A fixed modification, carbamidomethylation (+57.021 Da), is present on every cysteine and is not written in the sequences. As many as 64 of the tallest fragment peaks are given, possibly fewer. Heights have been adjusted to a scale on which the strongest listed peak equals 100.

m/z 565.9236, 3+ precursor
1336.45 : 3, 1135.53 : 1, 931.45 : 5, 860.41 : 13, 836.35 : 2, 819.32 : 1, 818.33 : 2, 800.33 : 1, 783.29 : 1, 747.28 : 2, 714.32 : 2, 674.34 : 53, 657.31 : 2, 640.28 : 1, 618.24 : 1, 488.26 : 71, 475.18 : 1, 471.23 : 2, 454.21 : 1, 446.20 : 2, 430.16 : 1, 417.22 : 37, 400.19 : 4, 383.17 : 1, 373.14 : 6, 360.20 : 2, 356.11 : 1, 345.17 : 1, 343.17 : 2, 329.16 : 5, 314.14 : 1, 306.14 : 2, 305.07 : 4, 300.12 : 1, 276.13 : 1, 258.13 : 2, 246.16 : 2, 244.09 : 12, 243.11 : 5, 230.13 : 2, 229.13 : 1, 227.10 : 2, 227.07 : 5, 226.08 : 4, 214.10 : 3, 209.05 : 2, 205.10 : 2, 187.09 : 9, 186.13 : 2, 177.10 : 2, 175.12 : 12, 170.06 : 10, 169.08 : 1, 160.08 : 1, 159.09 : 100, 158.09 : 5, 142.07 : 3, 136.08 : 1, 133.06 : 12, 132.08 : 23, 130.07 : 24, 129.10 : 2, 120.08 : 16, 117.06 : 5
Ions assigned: 120.08 (Imm-F), 158.09 (y(1)-NH3), 159.09 (Imm-W), 175.12 (y(1)), 177.10 (internal-GF-CO), 205.10 (internal-GF), 226.08 (b(2)-H2O), 227.07 (b(2)-NH3), 229.13 (y(2)-NH3), 230.13 (internal-AW-CO), 243.11 (internal-AGN), 244.09 (b(2)), 246.16 (y(2)), 258.13 (internal-AW), 276.13 (internal-GFA), 306.14 (internal-TGF), 314.14 (internal-AGNA), 329.16 (y(6)-NH3²⁺), 343.17 (y(3)-NH3), 356.11 (b(3)-NH3), 360.20 (y(3)), 373.14 (b(3)), 400.19 (y(4)-NH3), 417.22 (y(4)), 471.23 (y(5)-NH3), 488.26 (y(5)), 618.24 (b(6)), 657.31 (y(6)-NH3), 674.34 (y(6)), 747.28 (b(7)-H2O), 818.33 (b(8)-H2O), 819.32 (b(8)-NH3), 836.35 (b(8)), 860.41 (y(7)), 931.45 (y(8)), 1135.53 (y(10))
Proposed peptide: DQESTGFAWWAGNAR (0.99)
PTMs: none
Precursor mass error: +3.1 ppm
Intensity explained: 76%
Precursor neutral mass: 1694.749 Da
Stretches of unproven order: D1-Q2, S4-T5

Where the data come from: The digest was prepared with trypsin. Spectra from Q Exactive HF, fragmentation method HCD.